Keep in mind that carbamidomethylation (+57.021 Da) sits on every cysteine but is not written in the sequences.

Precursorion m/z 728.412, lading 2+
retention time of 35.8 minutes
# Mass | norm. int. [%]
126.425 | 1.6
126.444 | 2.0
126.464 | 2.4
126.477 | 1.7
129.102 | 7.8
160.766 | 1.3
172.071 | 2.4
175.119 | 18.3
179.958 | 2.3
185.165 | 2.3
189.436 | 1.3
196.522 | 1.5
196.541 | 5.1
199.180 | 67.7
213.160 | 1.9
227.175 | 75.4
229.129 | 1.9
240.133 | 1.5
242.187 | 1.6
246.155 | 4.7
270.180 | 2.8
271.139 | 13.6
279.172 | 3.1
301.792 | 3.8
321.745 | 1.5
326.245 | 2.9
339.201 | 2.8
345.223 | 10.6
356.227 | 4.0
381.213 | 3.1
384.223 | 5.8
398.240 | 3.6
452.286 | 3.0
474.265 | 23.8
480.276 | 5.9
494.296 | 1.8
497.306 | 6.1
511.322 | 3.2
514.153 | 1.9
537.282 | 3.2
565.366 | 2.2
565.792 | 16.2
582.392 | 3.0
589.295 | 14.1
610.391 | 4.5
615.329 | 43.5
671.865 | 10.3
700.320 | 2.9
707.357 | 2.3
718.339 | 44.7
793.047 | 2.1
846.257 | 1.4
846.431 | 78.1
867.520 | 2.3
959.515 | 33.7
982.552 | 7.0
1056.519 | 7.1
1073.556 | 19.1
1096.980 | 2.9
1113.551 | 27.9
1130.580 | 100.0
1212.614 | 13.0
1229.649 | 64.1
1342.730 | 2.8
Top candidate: LLVGNLKEDEVAR (0.99)
PTMs: none
Elemental formula: C63H110N18O21
Bonds covered: 12 of 12
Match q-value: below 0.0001
Source protein: Valine--tRNA ligase, mitochondrial (SMACR_05409, A0A8S8ZMW2)
Taxon: Sordaria macrospora
Order not shown by the fragments: none
Matched peaks: int GN at 172.07; y1 at 175.12; int LV-CO at 185.17; a2 at 199.18; int LV at 213.16; b2 at 227.18; y2-NH3 at 229.13; int LK at 242.19; y2 at 246.16; int LVG at 270.18; int VGN at 271.14; b3 at 326.25; y3 at 345.22; int NLK at 356.23; int LVGN at 384.22; y4 at 474.27; b5-NH3 at 480.28; b5 at 497.31; y9²⁺ at 537.28; y10²⁺ at 565.79; a6 at 582.39; y5 at 589.30; b6 at 610.39; y11²⁺ at 615.33; y12²⁺ at 671.87; y6-H2O at 700.32; y6 at 718.34; y7 at 846.43; b8 at 867.52; y8 at 959.52; b9 at 982.55; y9-NH3 at 1056.52; y9 at 1073.56; y10-NH3 at 1113.55; y10 at 1130.58; y11-NH3 at 1212.61; y11 at 1229.65; y12 at 1342.73

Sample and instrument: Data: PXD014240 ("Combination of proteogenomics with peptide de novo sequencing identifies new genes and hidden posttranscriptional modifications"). The sample comes from Sordaria macrospora. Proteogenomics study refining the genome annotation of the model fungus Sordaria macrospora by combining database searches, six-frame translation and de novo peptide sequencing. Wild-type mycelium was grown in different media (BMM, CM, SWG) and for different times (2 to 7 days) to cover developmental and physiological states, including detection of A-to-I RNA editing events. Conditions of this sample: strain: R19027 (wild type); genotype: wild type; genome: PRJNA391581; material: mycelium; time: 7 days; medium: BMM liquid medium; method: trypsin digestion, pH 8. Protein cleavage by trypsin.